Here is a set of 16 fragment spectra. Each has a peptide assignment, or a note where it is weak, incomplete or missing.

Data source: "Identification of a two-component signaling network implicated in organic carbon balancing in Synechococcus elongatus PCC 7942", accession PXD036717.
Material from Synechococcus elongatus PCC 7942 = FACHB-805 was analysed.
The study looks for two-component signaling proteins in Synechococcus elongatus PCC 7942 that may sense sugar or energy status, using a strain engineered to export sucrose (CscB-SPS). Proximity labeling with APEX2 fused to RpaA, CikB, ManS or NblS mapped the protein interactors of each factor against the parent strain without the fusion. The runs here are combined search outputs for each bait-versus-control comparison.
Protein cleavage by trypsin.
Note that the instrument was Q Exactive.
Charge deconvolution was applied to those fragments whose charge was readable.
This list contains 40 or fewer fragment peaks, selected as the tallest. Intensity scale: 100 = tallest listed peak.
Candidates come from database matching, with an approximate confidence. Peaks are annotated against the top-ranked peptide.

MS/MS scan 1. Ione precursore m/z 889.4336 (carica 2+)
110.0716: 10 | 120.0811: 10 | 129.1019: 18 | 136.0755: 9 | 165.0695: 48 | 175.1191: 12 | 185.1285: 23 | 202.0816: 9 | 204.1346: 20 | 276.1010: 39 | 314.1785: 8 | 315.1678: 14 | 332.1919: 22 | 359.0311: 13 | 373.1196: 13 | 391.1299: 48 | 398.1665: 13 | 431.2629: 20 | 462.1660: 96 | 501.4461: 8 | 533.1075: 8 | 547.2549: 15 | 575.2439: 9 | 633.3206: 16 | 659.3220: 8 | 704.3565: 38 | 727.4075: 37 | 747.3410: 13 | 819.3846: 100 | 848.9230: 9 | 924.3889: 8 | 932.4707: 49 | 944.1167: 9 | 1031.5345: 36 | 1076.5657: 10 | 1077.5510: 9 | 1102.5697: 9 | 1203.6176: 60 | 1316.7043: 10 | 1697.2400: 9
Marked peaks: y1-H2O = 129.1019; int(AI) = 185.1285; y2 = 204.1346; b2 = 276.1010; y3-NH3 = 315.1678; y3 = 332.1919; b3-H2O = 373.1196; b3 = 391.1299; b4-CH4SO = 398.1665; y4 = 431.2629; b4 = 462.1660; a5 = 547.2549; b5 = 575.2439; y6 = 633.3206; y7 = 704.3565; b7 = 747.3410; y8 = 819.3846; y9 = 932.4707; y10 = 1031.5345; y11 = 1102.5697; y12 = 1203.6176; y13 = 1316.7043
Best candidate: M(+15.99)QDAITAVIN(+0.98)ASDVQGK
Certainty: 0.99
Competing matches: none
Theoretical neutral mass: 1776.8564 Da
Precursor mass error: -2.1 ppm

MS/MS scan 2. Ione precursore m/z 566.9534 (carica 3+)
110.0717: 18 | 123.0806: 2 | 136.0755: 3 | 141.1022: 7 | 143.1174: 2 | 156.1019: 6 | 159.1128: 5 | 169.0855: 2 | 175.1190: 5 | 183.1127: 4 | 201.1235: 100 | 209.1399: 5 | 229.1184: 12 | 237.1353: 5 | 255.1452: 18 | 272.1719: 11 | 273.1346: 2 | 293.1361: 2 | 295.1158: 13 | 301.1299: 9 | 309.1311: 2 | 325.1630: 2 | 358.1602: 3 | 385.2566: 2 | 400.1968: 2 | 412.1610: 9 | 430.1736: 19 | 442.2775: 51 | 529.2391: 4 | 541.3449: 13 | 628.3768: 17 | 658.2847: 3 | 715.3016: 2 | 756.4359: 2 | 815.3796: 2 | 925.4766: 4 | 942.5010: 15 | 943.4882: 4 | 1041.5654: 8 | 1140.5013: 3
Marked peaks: imm(H) = 110.0717; imm(Y) = 136.0755; y1 = 175.1190; a2 = 201.1235; int(HV-CO) = 209.1399; b2 = 229.1184; int(HV) = 237.1353; y2-NH3 = 255.1452; y2 = 272.1719; int(YH-CO) = 273.1346; int(YH) = 301.1299; b3 = 358.1602; y3 = 385.2566; int(YHV) = 400.1968; int(EYH-H2O) = 412.1610; int(EYH) = 430.1736; y4 = 442.2775; int(EYHV) = 529.2391; y5 = 541.3449; y6 = 628.3768; b5 = 658.2847; y7 = 756.4359; y9-NH3 = 925.4766; y9 = 942.5010; y10 = 1041.5654; b10-H2O = 1140.5013
Best candidate: DIEYHVGQ(+0.98)QSVGLPR
Certainty: 0.90
Competing matches: none
Theoretical neutral mass: 1697.8373 Da
Precursor mass error: +0.6 ppm

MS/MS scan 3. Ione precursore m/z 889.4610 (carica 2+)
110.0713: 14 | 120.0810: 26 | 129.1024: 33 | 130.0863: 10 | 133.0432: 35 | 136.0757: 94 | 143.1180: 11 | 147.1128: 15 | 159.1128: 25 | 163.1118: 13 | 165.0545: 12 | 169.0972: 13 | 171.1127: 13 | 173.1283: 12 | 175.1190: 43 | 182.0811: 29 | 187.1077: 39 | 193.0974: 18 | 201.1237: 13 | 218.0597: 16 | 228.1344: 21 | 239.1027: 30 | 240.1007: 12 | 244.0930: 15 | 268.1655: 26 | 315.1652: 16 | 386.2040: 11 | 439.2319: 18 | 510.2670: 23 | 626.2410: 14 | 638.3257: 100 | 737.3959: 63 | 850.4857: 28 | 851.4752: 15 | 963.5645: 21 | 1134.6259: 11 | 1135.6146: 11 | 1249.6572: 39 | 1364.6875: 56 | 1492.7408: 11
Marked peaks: imm(Y) = 136.0757; a2 = 159.1128; b2-H2O = 169.0972; y1 = 175.1190; b2 = 187.1077; int(VQ) = 228.1344; int(QD) = 244.0930; b3-H2O = 268.1655; int(SVQ) = 315.1652; y3 = 439.2319; y4 = 510.2670; y6 = 638.3257; y7 = 737.3959; y8 = 850.4857; y9 = 963.5645; y11 = 1134.6259; y12 = 1249.6572; y13 = 1364.6875; y14 = 1492.7408
Best candidate: VSVQDN(+0.98)GNLLVGAAYTR
Certainty: 0.70
Competing matches: VSVQDNGN(+0.98)LLVGAAYTR (0.25)
Localization is not certain.

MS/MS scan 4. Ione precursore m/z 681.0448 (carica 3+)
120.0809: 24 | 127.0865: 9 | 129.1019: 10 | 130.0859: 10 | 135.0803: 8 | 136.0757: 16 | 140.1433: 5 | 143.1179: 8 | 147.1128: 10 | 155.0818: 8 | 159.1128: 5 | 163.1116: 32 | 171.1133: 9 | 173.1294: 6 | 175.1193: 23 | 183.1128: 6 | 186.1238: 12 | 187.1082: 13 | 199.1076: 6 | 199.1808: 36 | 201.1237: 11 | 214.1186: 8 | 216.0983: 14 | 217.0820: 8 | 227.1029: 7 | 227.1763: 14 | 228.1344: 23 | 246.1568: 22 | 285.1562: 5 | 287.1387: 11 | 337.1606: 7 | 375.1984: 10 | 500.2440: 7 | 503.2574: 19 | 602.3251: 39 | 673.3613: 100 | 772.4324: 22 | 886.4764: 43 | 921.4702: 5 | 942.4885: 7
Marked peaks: int(VA-CO) = 143.1179; int(VA) = 171.1133; int(IS-CO) = 173.1294; y1 = 175.1193; int(IS-H2O) = 183.1128; int(NV-CO) = 186.1238; a2 = 199.1808; int(IS) = 201.1237; int(NV) = 214.1186; int(SQ) = 216.0983; int(TD) = 217.0820; b2 = 227.1763; int(LN) = 228.1344; y2 = 246.1568; int(ANV) = 285.1562; y3 = 375.1984; y4 = 503.2574; y5 = 602.3251; y6 = 673.3613; y7 = 772.4324; y8 = 886.4764; b9 = 942.4885
Best candidate: LISQANVTDVLNVAVQEAR picked at isotope +1
Certainty: 0.99
Competing matches: none
Theoretical neutral mass: 2039.1011 Da

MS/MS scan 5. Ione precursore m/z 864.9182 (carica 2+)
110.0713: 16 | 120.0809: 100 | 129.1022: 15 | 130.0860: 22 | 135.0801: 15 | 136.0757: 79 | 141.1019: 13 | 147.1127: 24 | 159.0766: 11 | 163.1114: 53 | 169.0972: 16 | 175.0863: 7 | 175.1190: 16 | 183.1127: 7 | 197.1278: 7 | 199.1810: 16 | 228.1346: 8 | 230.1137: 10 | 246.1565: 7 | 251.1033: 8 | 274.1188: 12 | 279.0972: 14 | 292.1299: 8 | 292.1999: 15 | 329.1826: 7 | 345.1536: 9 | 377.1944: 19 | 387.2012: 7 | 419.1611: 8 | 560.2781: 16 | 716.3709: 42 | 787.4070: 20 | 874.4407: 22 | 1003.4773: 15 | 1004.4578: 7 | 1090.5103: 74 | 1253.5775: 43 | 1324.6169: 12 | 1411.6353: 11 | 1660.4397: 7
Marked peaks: imm(F) = 120.0809; imm(Y) = 136.0757; int(AP-CO) = 141.1019; int(SA) = 159.0766; int(AP) = 169.0972; y1 = 175.1190; int(YS) = 251.1033; int(GFS-H2O) = 274.1188; int(GFS) = 292.1299; y2 = 377.1944; b4-H2O = 387.2012; y5 = 716.3709; y6 = 787.4070; y7 = 874.4407; y8 = 1003.4773; y9 = 1090.5103; y10 = 1253.5775; y11 = 1324.6169; y12 = 1411.6353
Best candidate: LGFSAYSESAPLEW(+15.99)R
Certainty: 0.75
Competing matches: other (0.25)

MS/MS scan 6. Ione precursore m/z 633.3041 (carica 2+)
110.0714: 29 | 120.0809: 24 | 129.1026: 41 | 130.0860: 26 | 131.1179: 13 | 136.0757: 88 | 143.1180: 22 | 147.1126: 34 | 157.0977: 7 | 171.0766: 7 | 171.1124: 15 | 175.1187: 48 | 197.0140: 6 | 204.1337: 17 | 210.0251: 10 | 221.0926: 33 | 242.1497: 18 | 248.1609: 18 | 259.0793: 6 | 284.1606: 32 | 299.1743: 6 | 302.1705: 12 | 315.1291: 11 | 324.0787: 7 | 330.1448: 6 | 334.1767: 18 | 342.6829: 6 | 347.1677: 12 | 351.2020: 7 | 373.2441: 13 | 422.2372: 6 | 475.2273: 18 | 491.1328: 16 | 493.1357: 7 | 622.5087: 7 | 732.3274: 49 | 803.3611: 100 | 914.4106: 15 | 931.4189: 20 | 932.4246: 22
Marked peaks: imm(Y) = 136.0757; int(GI-CO) = 143.1180; int(GI) = 171.1124; y1 = 175.1187; b2 = 221.0926; int(IQ) = 242.1497; int(GIQ) = 299.1743; y3-NH3 = 330.1448; b3 = 334.1767; y3 = 347.1677; y4 = 475.2273; y6 = 732.3274; y7 = 803.3611; y8 = 931.4189; y8 13C = 932.4246
Best candidate: YGIQAEQQGDR picked at isotope +1
Certainty: 0.99
Competing matches: none
Theoretical neutral mass: 1263.5844 Da

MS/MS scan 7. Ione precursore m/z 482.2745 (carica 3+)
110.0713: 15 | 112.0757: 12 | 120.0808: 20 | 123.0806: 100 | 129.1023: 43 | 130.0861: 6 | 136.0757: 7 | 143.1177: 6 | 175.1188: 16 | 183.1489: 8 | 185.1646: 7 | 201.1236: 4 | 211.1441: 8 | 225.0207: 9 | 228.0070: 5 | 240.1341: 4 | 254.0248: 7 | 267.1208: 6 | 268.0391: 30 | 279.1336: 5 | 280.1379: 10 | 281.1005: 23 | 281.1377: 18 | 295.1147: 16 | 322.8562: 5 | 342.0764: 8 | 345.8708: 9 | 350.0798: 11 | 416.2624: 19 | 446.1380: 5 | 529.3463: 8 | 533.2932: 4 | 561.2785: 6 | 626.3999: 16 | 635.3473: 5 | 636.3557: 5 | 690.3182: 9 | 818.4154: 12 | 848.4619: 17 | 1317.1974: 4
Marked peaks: imm(F) = 120.0808; y1 = 175.1188; b5++ = 281.1377; y4 = 416.2624; y5 = 529.3463; b5 = 561.2785; y6 = 626.3999; b12++ = 635.3473; b6 = 690.3182; b7 = 818.4154
Best candidate: DRFAAEKPLAGIR picked at isotope +1
Certainty: 0.99
Competing matches: none
Theoretical neutral mass: 1442.7994 Da

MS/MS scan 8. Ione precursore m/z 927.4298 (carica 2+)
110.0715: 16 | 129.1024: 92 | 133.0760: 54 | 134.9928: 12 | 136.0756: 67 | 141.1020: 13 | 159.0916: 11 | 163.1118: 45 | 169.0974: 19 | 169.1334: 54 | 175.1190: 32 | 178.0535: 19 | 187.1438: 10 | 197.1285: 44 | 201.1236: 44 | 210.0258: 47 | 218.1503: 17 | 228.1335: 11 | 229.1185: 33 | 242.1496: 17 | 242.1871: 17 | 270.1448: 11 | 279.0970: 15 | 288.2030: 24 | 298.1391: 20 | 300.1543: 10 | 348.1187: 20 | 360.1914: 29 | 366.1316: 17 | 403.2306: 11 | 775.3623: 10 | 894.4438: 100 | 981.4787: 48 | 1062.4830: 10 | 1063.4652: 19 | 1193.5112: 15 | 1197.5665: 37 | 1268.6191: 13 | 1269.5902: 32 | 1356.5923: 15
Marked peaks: imm(Y) = 136.0756; y1 = 175.1190; a2 = 201.1236; b2 = 229.1185; y2 = 288.2030; b3 = 300.1543; int(PVY) = 360.1914; y3 = 403.2306; y6 = 775.3623; y10 = 1193.5112
Best candidate: DLAPVYMTADQEDDLR picked at isotope +2
Certainty: 0.95
Competing matches: none
Theoretical neutral mass: 1850.8356 Da

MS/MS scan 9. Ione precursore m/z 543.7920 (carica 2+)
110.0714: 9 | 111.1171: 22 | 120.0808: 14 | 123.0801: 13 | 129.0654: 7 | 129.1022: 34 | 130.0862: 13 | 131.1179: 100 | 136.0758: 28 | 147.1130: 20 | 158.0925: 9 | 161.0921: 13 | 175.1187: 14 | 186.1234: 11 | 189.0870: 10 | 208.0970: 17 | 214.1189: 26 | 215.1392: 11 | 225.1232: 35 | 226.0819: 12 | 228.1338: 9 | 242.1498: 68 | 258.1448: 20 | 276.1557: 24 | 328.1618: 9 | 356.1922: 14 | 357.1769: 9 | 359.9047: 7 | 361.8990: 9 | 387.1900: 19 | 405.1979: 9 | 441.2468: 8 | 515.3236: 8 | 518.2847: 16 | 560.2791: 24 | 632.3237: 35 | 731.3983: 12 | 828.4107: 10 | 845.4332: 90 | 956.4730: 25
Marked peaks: y1-H2O = 129.1022; y1-NH3 = 130.0862; y1 = 147.1130; int(NV-CO) = 186.1234; int(NV) = 214.1189; b2-NH3 = 225.1232; int(NL) = 228.1338; b2 = 242.1498; y2-H2O = 258.1448; y2 = 276.1557; int(NVN) = 328.1618; b3 = 356.1922; int(NLQ(+0.98)) = 357.1769; y3-H2O = 387.1900; y3 = 405.1979; int(NVNL) = 441.2468; y4 = 518.2847; y5 = 632.3237; y6 = 731.3983; y7-NH3 = 828.4107; y7 = 845.4332; y8-NH3 = 956.4730
Best candidate: LQNVNLQ(+0.98)EK
Certainty: 0.99
Competing matches: none
Theoretical neutral mass: 1085.5717 Da
Precursor mass error: -2.1 ppm

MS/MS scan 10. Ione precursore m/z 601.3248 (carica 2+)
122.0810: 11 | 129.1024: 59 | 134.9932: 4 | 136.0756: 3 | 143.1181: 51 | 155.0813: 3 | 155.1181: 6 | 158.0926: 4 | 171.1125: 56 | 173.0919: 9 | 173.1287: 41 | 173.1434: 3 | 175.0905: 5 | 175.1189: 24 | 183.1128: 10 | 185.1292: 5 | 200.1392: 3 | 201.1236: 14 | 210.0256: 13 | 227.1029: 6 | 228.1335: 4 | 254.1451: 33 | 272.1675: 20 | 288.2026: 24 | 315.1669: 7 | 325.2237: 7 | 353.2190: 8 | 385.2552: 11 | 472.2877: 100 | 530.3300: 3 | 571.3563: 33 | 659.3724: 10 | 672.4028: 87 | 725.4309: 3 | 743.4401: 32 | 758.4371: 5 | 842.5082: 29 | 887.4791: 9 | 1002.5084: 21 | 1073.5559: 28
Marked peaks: y1-NH3 = 158.0926; y1 = 175.1189; b2-NH3 = 183.1128; b2 = 200.1392; y2 = 288.2026; b3 = 315.1669; y4 = 530.3300; y5 = 659.3724; y6 = 758.4371; y7 = 887.4791; y8 = 1002.5084; y9 = 1073.5559
Best candidate: KADQ(+0.98)VELEIR
Certainty: 0.99
Competing matches: none
Theoretical neutral mass: 1200.6350 Da
Precursor mass error: +0.0 ppm

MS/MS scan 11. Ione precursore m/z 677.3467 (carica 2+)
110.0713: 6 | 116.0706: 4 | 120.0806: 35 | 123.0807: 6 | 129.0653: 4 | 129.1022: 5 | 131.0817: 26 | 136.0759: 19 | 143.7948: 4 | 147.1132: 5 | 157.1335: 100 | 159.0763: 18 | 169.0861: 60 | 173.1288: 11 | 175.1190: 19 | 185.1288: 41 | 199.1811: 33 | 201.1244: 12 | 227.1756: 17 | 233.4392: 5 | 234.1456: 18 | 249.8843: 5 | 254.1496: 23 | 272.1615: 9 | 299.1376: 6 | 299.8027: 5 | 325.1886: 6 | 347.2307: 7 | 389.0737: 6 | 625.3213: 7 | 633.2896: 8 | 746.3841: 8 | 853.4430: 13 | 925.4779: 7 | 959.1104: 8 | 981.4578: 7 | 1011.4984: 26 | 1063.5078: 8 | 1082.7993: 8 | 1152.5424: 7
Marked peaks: y1-H2O = 129.1022; int(SA-CO) = 131.0817; imm(Y) = 136.0759; y1 = 147.1132; a2 = 157.1335; int(SA) = 159.0763; int(LS-CO) = 173.1288; b2 = 185.1288; int(LS) = 201.1244; y2 = 234.1456; b3-H2O = 254.1496; b3 = 272.1615; b4-H2O = 325.1886; y3 = 347.2307; y5 = 625.3213; y9 = 1011.4984; y11-NH3 = 1152.5424
Best candidate: ALSASADIDYLSK
Certainty: 0.99
Competing matches: none
Theoretical neutral mass: 1352.6824 Da
Precursor mass error: -2.6 ppm

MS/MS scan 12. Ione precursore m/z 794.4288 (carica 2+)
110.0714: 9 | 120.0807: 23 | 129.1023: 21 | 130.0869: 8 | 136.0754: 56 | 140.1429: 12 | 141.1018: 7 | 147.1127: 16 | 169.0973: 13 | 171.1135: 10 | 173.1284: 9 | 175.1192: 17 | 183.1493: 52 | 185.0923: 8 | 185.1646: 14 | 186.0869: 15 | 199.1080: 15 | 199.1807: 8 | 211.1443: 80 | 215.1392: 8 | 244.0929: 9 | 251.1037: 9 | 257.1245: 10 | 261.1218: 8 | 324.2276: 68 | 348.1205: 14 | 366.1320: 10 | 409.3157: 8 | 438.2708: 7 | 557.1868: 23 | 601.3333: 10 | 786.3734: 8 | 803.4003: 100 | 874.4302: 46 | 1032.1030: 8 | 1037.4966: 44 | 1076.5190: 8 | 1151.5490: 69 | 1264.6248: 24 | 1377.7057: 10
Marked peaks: imm(Y) = 136.0754; int(AP-CO) = 141.1018; int(AP) = 169.0973; int(PT-CO) = 171.1135; y1 = 175.1192; a2 = 183.1493; int(PT) = 199.1080; b2 = 211.1443; b3 = 324.2276; int(PLLN) = 438.2708; int(PLLNY) = 601.3333; y7-NH3 = 786.3734; y7 = 803.4003; y8 = 874.4302; y9 = 1037.4966; y10 = 1151.5490; y11 = 1264.6248; y12 = 1377.7057
Best candidate: LPLLNYAPTTQNSR
Certainty: 0.99
Competing matches: none
Theoretical neutral mass: 1586.8417 Da
Precursor mass error: +0.9 ppm

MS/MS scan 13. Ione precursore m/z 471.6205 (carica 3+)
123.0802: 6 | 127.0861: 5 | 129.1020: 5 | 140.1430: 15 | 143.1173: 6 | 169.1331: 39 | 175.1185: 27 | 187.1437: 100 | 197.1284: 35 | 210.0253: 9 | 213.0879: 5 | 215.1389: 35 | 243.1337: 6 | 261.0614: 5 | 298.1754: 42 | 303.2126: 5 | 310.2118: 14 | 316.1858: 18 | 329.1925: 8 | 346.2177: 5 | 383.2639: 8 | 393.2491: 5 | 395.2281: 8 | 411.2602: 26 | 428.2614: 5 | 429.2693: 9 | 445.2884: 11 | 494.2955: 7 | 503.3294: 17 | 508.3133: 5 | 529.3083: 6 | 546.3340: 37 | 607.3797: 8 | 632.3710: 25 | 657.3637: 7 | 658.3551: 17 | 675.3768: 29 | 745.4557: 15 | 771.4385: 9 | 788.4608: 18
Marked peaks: y1 = 175.1185; a2 = 187.1437; b2-H2O = 197.1284; b2 = 215.1389; int(IE) = 243.1337; b3-H2O = 298.1754; int(IPV) = 310.2118; b3 = 316.1858; y2-NH3 = 329.1925; y2 = 346.2177; b4-H2O = 411.2602; y3-NH3 = 428.2614; b4 = 429.2693; y3 = 445.2884; b5-H2O = 508.3133; y4-NH3 = 529.3083; y4 = 546.3340; b6-H2O = 607.3797; y5-H2O = 657.3637; y5-NH3 = 658.3551; y5 = 675.3768; y6-NH3 = 771.4385; y6 = 788.4608
Best candidate: TLTIPVIETVK(+43.01)R
Certainty: 0.90
Competing matches: none
Theoretical neutral mass: 1411.8399 Da
Precursor mass error: -0.1 ppm

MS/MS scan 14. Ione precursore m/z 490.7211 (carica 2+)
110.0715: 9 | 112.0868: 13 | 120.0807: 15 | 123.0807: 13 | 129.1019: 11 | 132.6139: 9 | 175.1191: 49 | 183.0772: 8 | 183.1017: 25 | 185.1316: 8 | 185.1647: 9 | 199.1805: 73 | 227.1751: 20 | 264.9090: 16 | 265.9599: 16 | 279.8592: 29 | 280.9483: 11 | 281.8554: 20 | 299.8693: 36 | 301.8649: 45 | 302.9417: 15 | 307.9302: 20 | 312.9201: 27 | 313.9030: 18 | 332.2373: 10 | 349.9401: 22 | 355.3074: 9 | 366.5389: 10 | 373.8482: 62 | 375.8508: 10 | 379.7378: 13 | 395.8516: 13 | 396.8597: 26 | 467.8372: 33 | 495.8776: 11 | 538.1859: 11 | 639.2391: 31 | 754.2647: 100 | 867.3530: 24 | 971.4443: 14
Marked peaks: nothing assigned
Best candidate: none found

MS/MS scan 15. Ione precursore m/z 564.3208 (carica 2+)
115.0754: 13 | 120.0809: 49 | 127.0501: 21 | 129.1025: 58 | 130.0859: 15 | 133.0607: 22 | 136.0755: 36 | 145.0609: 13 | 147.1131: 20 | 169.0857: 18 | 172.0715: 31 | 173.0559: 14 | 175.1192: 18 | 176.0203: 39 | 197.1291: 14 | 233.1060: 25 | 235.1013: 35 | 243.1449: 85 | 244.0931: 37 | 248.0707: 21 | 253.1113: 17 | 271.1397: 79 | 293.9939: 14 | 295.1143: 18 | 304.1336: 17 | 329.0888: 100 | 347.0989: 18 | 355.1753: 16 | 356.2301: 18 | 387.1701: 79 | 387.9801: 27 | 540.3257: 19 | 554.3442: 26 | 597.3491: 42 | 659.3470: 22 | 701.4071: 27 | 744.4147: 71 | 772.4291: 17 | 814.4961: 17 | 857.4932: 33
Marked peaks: imm(F) = 120.0809; b3 = 172.0715; y1 = 175.1192; a4 = 243.1449; b4 = 271.1397; y4 = 540.3257; y5 = 597.3491; y6 = 744.4147; y7 = 857.4932
Best candidate: GGGVIFGPK(+43.01)PR
Certainty: 0.90
Competing matches: none
Theoretical neutral mass: 1126.6247 Da
Precursor mass error: +2.1 ppm

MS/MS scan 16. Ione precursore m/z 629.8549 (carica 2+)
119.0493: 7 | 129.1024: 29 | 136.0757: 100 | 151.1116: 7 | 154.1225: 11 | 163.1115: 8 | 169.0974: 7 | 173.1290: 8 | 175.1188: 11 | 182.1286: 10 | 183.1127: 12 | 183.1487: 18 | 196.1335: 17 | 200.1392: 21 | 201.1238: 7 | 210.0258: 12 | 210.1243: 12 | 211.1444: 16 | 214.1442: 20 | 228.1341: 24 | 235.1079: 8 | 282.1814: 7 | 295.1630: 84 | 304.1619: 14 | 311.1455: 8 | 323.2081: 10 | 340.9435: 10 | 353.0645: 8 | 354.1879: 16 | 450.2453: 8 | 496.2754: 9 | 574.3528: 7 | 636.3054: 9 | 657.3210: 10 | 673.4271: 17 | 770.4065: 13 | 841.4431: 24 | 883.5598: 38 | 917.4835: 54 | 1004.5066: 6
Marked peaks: y1 = 175.1188; a2 = 200.1392; b2-H2O = 210.1243; b2 = 228.1341; int(LPA) = 282.1814; b3-H2O = 323.2081; y4 = 450.2453; y6 = 636.3054; y9 = 917.4835
Best candidate: QVLPAIADAGFR picked at isotope +1
Certainty: 0.80
Competing matches: other (0.20)